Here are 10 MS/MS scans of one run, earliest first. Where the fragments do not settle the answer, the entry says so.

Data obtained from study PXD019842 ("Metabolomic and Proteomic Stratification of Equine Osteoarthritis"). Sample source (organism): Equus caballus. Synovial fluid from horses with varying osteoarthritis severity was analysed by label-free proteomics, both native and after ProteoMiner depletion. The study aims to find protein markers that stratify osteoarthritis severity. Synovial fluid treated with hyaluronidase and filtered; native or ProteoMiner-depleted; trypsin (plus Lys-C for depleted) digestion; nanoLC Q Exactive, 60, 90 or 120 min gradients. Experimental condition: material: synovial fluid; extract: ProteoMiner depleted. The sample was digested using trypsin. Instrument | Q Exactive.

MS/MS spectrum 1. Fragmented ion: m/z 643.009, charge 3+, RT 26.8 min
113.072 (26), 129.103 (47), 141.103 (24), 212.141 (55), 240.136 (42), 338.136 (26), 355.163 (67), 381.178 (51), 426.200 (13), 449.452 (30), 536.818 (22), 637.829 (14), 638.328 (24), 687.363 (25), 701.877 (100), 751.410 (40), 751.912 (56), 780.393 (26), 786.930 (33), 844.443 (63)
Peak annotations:
| m/z | ion |
|---|---|
| 536.818 | y9^2 |
| 701.877 | y12^2 |
| 751.410 | y13^2 |
| 786.930 | y14^2 |
| 844.443 | y15^2 |
| 240.136 | b2 |
| 355.163 | b3 |
| 426.200 | b4 |
| 129.103 | y1-H2O |
| 338.136 | b3-NH3 |
| 212.141 | a2 |
| 751.912 | y13^2+i |
Likeliest peptide: [Delta:H(2)C(2)]-VNDAVTNDRVQTTRPSK (prob. 0.30) or none of these (prob. 0.70)

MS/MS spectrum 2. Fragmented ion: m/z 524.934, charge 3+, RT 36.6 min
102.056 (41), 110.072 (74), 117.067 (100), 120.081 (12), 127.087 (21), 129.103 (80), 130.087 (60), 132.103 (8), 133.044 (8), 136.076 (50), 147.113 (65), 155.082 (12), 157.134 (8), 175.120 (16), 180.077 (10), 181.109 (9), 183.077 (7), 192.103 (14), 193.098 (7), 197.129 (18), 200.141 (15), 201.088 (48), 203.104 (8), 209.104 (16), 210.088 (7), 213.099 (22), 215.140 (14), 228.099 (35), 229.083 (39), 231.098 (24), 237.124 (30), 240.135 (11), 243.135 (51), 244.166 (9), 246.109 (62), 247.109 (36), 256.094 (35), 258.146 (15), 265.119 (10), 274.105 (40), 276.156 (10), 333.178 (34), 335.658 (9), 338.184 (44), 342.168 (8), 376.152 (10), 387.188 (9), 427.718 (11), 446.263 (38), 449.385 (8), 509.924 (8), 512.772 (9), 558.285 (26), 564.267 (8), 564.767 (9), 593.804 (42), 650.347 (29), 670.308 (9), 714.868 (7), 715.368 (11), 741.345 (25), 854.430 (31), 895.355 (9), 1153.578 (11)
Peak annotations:
| m/z | ion |
|---|---|
| 147.113 | y1 |
| 276.156 | y2 |
| 333.178 | y3 |
| 446.263 | y4 |
| 558.285 | y9^2 |
| 593.804 | y10^2 |
| 650.347 | y11^2 |
| 714.868 | y12^2 |
| 274.105 | b2 |
| 387.188 | b3 |
| 564.267 | b9^2 |
| 129.103 | y1-H2O |
| 130.087 | y1-NH3 |
| 258.146 | y2-H2O |
| 256.094 | b2-H2O |
| 117.067 | a1 |
| 246.109 | a2 |
| 181.109 | internal AH-CO |
| 209.104 | internal AH |
| 215.140 | internal EI-CO |
| 243.135 | internal EI |
| 102.056 | E immonium |
| 110.072 | H immonium |
| 120.081 | F immonium |
| 564.767 | b9^2+i |
| 715.368 | y12^2+i |
Likeliest peptide: [Carbamidomethyl]-SEIAHRFNDLGEK (prob. 0.85) or none of these (prob. 0.15)
Share of listed intensity explained: 58% | Bonds covered: 8 of 12 | Organism: Equus caballus | Order not shown by the fragments: H5-D9

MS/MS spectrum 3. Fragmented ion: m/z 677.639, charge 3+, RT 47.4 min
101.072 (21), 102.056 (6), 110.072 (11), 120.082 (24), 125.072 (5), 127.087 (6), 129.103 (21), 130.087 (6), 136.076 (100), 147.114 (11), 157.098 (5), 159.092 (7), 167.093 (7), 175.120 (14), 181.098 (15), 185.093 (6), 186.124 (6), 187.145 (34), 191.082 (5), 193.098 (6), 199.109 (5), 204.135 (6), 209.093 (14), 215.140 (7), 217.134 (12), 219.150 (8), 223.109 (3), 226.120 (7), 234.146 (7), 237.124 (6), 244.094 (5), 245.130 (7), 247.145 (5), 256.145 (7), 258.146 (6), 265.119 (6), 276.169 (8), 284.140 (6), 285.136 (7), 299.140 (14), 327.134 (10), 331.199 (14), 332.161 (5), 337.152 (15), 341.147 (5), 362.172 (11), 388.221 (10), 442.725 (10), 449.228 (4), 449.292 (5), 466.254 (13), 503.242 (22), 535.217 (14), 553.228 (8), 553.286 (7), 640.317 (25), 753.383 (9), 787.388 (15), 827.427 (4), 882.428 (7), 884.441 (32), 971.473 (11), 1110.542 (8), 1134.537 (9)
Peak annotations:
| m/z | ion |
|---|---|
| 175.120 | y1 |
| 466.254 | y3 |
| 553.286 | y4 |
| 640.317 | y5 |
| 787.388 | y6 |
| 884.441 | y7 |
| 442.725 | y7^2 |
| 971.473 | y8 |
| 1134.537 | y9 |
| 449.228 | y3-NH3 |
| 209.093 | b2-H2O |
| 337.152 | b3-H2O |
| 553.228 | b5-H2O |
| 102.056 | a1 |
| 199.109 | a2 |
| 157.098 | internal SP-CO |
| 185.093 | internal SP |
| 217.134 | internal PF-CO |
| 226.120 | internal PQ |
| 237.124 | internal TY-CO |
| 244.094 | internal QD |
| 245.130 | internal PF |
| 265.119 | internal TY |
| 299.140 | internal YY-CO |
| 327.134 | internal YY |
| 332.161 | internal SPF |
| 341.147 | internal PQD |
| 101.072 | Q immonium |
| 110.072 | H immonium |
| 120.082 | F immonium |
| 136.076 | Y immonium |
Likeliest peptide: EPQDTYYYSPFSSPH[Carbamidomethyl]R (prob. 0.75) or none of these (prob. 0.25)

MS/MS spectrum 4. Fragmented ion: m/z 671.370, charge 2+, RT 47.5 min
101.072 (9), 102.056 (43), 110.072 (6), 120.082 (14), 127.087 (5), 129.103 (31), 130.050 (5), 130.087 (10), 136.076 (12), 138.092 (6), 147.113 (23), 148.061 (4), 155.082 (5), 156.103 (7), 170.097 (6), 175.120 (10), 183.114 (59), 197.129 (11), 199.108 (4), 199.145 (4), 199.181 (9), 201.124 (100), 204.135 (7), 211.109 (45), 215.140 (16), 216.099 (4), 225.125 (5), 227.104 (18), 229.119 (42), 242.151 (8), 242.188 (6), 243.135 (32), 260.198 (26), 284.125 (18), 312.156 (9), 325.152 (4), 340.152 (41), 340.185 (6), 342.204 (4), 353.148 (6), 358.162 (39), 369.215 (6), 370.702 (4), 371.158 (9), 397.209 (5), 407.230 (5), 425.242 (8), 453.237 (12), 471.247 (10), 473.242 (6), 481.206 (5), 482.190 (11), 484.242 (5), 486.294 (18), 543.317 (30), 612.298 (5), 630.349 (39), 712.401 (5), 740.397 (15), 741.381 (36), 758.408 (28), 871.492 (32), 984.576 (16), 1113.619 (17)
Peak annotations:
| m/z | ion |
|---|---|
| 147.113 | y1 |
| 260.198 | y2 |
| 486.294 | y4 |
| 543.317 | y5 |
| 630.349 | y6 |
| 758.408 | y7 |
| 871.492 | y8 |
| 984.576 | y9 |
| 1113.619 | y10 |
| 229.119 | b2 |
| 358.162 | b3 |
| 471.247 | b4 |
| 129.103 | y1-H2O |
| 130.087 | y1-NH3 |
| 242.188 | y2-H2O |
| 740.397 | y7-H2O |
| 741.381 | y7-NH3 |
| 370.702 | y7-H2O^2 |
| 211.109 | b2-H2O |
| 340.152 | b3-H2O |
| 453.237 | b4-H2O |
| 102.056 | a1 |
| 201.124 | a2 |
| 127.087 | internal GP-CO |
| 155.082 | internal GP |
| 199.108 | internal PE-CO |
| 215.140 | internal Q[Deamidated]L-CO |
| 216.099 | internal QS |
| 227.104 | internal PE |
| 242.151 | internal IQ |
| 243.135 | internal Q[Deamidated]L |
| 284.125 | internal GPE |
| 342.204 | internal VQ[Deamidated]L |
| 371.158 | internal SGPE |
| 397.209 | internal GPEL |
| 101.072 | Q immonium |
Likeliest peptide: EVQ[Deamidated]LIQSGPELK (prob. 0.99)
Share of listed intensity explained: 76% | Bonds covered: 9 of 11 | Organism: Equus caballus | Order not shown by the fragments: E1-V2, P9-E10

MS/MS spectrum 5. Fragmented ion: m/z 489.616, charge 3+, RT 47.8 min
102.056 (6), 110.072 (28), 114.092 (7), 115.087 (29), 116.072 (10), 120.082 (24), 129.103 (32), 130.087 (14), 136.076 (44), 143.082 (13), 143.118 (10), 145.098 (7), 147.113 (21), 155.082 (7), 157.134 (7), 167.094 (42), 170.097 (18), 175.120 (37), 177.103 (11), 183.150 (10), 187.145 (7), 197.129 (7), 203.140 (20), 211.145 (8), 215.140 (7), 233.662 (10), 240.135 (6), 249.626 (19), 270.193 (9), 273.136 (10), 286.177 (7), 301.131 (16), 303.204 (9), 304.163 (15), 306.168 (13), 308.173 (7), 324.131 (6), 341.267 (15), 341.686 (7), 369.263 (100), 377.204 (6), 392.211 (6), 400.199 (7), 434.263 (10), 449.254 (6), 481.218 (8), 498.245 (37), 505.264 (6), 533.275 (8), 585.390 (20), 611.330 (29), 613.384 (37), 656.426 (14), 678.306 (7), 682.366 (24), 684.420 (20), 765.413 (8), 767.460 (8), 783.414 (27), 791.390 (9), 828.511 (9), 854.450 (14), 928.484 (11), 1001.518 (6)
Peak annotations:
| m/z | ion |
|---|---|
| 175.120 | y1 |
| 304.163 | y2 |
| 498.245 | y3 |
| 249.626 | y3^2 |
| 611.330 | y4 |
| 306.168 | y4^2 |
| 682.366 | y5 |
| 341.686 | y5^2 |
| 783.414 | y6 |
| 392.211 | y6^2 |
| 854.450 | y7 |
| 1001.518 | y8 |
| 270.193 | b2 |
| 369.263 | b3 |
| 233.662 | b4^2 |
| 613.384 | b5 |
| 684.420 | b6 |
| 481.218 | y3-NH3 |
| 767.460 | b7-H2O |
| 341.267 | a3 |
| 585.390 | a5 |
| 656.426 | a6 |
| 197.129 | internal VP |
| 286.177 | internal TAL |
| 308.173 | internal LH[Carbamidomethyl] |
| 324.131 | internal H[Carbamidomethyl]E |
| 102.056 | E immonium |
| 110.072 | H immonium |
| 120.082 | F immonium |
Likeliest peptide: RLVPFATALH[Carbamidomethyl]ER (prob. 0.90)
Share of listed intensity explained: 55% | Bonds covered: 10 of 11 | Organism: Equus caballus | Order not shown by the fragments: R1-L2

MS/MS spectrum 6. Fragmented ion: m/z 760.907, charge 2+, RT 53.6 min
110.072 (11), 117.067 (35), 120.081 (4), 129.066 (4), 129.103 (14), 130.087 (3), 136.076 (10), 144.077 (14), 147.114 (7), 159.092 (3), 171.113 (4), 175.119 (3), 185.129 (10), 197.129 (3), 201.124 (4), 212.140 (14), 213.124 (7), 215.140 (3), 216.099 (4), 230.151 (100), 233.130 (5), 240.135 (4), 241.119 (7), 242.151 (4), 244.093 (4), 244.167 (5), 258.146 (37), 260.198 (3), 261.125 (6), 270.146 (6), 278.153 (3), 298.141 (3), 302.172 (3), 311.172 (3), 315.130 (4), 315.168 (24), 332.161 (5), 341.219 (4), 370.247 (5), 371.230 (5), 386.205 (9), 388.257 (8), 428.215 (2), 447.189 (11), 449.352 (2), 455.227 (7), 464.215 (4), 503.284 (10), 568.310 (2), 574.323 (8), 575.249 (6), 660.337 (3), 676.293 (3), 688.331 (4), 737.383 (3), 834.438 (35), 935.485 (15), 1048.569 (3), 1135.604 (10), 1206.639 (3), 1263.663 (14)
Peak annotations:
| m/z | ion |
|---|---|
| 147.114 | y1 |
| 260.198 | y2 |
| 388.257 | y3 |
| 503.284 | y4 |
| 574.323 | y5 |
| 737.383 | y6 |
| 834.438 | y7 |
| 935.485 | y8 |
| 1048.569 | y9 |
| 1135.604 | y10 |
| 568.310 | y10^2 |
| 1206.639 | y11 |
| 1263.663 | y12 |
| 258.146 | b2 |
| 315.168 | b3 |
| 386.205 | b4 |
| 129.103 | y1-H2O |
| 130.087 | y1-NH3 |
| 370.247 | y3-H2O |
| 371.230 | y3-NH3 |
| 240.135 | b2-H2O |
| 455.227 | b5-H2O |
| 117.067 | a1 |
| 230.151 | a2 |
| 129.066 | internal GA |
| 171.113 | internal LG |
| 197.129 | internal LT-H2O |
| 201.124 | internal SL |
| 215.140 | internal LT |
| 216.099 | internal GAS |
| 233.130 | internal PY-CO |
| 242.151 | internal QL |
| 244.093 | internal DQ |
| 261.125 | internal PY |
| 302.172 | internal SLT |
| 315.130 | internal ADQ |
| 332.161 | internal PYA |
| 428.215 | internal ADQL |
| 447.189 | internal PYAD |
| 575.249 | internal PYADQ |
| 688.331 | internal PYADQL |
| 136.076 | Y immonium |
Likeliest peptide: [Carbamidomethyl]-SLGASLTPYADQLK (prob. 0.60) or none of these (prob. 0.40)

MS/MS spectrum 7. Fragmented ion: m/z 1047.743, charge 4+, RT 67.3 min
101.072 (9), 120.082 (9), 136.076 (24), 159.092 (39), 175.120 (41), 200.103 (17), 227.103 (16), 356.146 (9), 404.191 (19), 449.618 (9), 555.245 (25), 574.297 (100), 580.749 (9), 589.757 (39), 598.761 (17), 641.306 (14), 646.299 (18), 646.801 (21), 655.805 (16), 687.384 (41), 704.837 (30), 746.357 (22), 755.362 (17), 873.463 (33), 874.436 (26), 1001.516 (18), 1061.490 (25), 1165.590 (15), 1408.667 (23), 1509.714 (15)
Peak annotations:
| m/z | ion |
|---|---|
| 175.120 | y1 |
| 404.191 | y3 |
| 574.297 | y5 |
| 687.384 | y6 |
| 873.463 | y7 |
| 1001.516 | y8 |
| 555.245 | b9^2 |
| 598.761 | b10^2 |
| 1408.667 | b12 |
| 704.837 | b12^2 |
| 1509.714 | b13 |
| 755.362 | b13^2 |
| 1061.490 | b18^2 |
| 589.757 | b10-H2O^2 |
| 646.299 | b11-H2O^2 |
| 746.357 | b13-H2O^2 |
| 200.103 | internal AQ |
| 227.103 | internal PE |
| 356.146 | internal PEE |
| 101.072 | Q immonium |
| 120.082 | F immonium |
| 136.076 | Y immonium |
| 159.092 | W immonium |
| 646.801 | b11-H2O^2+i |
Likeliest peptide: C[Carbamidomethyl]REQ[Ammonia-loss]QSHLSSIVTPEEQEFVNNNAQDYQWIGLNDR (prob. 0.20) or C[Carbamidomethyl]REQQ[Ammonia-loss]SHLSSIVTPEEQEFVNNNAQDYQWIGLNDR (prob. 0.20) or none of these (prob. 0.60)
Same sequence; the site is what is uncertain.

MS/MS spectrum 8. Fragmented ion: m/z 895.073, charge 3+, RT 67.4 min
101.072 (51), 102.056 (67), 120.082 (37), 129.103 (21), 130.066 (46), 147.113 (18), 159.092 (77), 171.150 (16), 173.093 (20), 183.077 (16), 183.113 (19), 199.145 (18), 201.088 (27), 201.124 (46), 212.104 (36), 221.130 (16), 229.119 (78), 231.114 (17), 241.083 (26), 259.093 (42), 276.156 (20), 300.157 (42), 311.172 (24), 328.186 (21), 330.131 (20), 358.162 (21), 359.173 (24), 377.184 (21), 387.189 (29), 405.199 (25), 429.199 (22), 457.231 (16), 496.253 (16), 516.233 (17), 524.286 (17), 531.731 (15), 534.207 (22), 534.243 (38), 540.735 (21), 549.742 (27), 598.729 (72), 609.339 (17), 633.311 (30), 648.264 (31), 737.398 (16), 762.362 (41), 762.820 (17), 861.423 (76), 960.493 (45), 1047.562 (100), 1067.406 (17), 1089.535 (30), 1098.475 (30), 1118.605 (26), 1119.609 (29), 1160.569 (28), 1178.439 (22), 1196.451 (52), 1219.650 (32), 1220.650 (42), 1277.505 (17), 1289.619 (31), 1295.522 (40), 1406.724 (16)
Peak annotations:
| m/z | ion |
|---|---|
| 147.113 | y1 |
| 276.156 | y2 |
| 405.199 | y3 |
| 534.243 | y4 |
| 633.311 | y5 |
| 861.423 | y7 |
| 960.493 | y8 |
| 1089.535 | y9 |
| 1160.569 | y10 |
| 1289.619 | y11 |
| 1067.406 | b9 |
| 534.207 | b9^2 |
| 1196.451 | b10 |
| 598.729 | b10^2 |
| 1295.522 | b11 |
| 648.264 | b11^2 |
| 129.103 | y1-H2O |
| 387.189 | y3-H2O |
| 516.233 | y4-H2O |
| 496.253 | b5-NH3 |
| 1098.475 | b10-H3PO4 |
| 1178.439 | b10-H2O |
| 549.742 | b10-H3PO4^2 |
| 1277.505 | b11-H2O |
| 102.056 | a1 |
| 171.150 | internal VV-CO |
| 173.093 | internal EA-CO |
| 183.077 | internal EA-H2O |
| 199.145 | internal VV |
| 201.088 | internal EA |
| 201.124 | internal EV-CO |
| 229.119 | internal EV |
| 241.083 | internal EE-H2O |
| 259.093 | internal EE |
| 300.157 | internal VEA |
| 328.186 | internal EVV |
| 330.131 | internal EAE |
| 358.162 | internal EEV |
| 429.199 | internal VEAE |
| 457.231 | internal EEVV |
Likeliest peptide: EGVRAS[Phospho]EEEEVVEAEVVEVEEEK (prob. 0.90)
Share of listed intensity explained: 62% | Bonds covered: 13 of 22 | Organism: Equus caballus | Order not shown by the fragments: E1-E9, V17-E18

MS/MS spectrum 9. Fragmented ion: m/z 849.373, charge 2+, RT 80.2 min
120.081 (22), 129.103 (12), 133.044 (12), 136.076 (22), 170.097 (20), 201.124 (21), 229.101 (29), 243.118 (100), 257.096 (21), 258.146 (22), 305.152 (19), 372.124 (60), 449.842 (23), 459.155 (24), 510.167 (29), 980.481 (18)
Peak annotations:
| m/z | ion |
|---|---|
| 980.481 | y8 |
| 257.096 | b2 |
| 372.124 | b3 |
| 459.155 | b4 |
| 129.103 | y1-H2O |
| 258.146 | y2-H2O |
| 229.101 | a2 |
| 133.044 | C(cam) immonium |
Likeliest peptide: C[Pyro-carbamidomethyl]LDSC[Carbamidomethyl]VISLEMMEK (prob. 0.40) or none of these (prob. 0.60)

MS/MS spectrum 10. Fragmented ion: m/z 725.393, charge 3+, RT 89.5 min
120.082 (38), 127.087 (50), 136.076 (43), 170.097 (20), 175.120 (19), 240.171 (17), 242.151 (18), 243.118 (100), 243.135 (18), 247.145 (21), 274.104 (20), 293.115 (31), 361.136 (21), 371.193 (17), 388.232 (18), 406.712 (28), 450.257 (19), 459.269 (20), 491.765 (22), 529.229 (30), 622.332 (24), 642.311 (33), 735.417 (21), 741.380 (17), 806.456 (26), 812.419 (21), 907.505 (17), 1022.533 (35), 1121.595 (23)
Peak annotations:
| m/z | ion |
|---|---|
| 175.120 | y1 |
| 388.232 | y4 |
| 459.269 | y5 |
| 622.332 | y6 |
| 735.417 | y7 |
| 806.456 | y8 |
| 907.505 | y9 |
| 1022.533 | y10 |
| 1121.595 | y11 |
| 274.104 | b2 |
| 361.136 | b3 |
| 529.229 | b5 |
| 642.311 | b6 |
| 741.380 | b7 |
| 812.419 | b8 |
| 242.151 | internal ALG |
| 136.076 | Y immonium |
Likeliest peptide: [Carbamidomethyl]-TDSPALVALGAVDTALYAVGGR (prob. 0.65) or TD[Carbamidomethyl]SPALVALGAVDTALYAVGGR (prob. 0.05) or none of these (prob. 0.30)
Same sequence; the site is what is uncertain.